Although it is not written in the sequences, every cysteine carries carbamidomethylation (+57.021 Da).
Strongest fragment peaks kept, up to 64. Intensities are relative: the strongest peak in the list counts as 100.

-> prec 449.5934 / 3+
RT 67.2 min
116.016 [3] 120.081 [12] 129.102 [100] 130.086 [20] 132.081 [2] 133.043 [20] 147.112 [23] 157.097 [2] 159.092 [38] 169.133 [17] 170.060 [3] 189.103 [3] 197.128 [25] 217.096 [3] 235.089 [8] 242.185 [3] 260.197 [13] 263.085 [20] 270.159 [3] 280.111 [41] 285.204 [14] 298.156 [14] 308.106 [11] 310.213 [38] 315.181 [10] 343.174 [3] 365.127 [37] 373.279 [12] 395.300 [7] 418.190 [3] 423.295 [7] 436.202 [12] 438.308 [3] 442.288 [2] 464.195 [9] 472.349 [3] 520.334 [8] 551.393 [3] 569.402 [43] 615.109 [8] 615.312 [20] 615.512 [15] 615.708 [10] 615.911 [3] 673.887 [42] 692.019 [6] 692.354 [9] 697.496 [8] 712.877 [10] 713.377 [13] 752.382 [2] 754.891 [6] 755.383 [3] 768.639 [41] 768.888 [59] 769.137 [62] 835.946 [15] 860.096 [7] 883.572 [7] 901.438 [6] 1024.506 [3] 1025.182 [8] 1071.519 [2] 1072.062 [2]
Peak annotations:
mz,ion
147.112,y1+
260.197,y2+
373.279,y3+
472.349,y4+
569.402,y5+
285.204,y5++
697.496,y6+
883.572,y7+
442.288,y7++
520.334,y9++
308.106,b2+
365.127,b3+
464.195,b4+
129.102,y1-H2O+
130.086,y1-NH3+
242.185,y2-H2O+
133.043,a1+
280.111,a2+
436.202,a4+
673.887,parent++
310.213,internal-PVL
343.174,internal-GVW
423.295,internal-PVLL
438.308,internal-KPVL
120.081,imm F
159.092,imm W
Likeliest peptide: CFGVWKPVLLK
Confidence: near certain
Mods: only the fixed ones | Molecular formula: C66H103N15O13S | Precursor mass error: +0.2 ppm | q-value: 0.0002 | Residues whose order the peaks leave open: C1-F2

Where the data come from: The sample was taken from Dreissena polymorpha. The study looks for immune proteins of the zebra mussel Dreissena polymorpha by exposing pooled hemolymph ex vivo for 4 h to the protozoan Cryptosporidium parvum or to RNA poly I:C (a virus mimic), against unexposed controls. Hemocytes and plasma were analysed separately by label-free shotgun proteomics, with five replicates per condition and compartment. Enzyme used for proteolysis: trypsin. For these measurements the instrument was Q Exactive HF.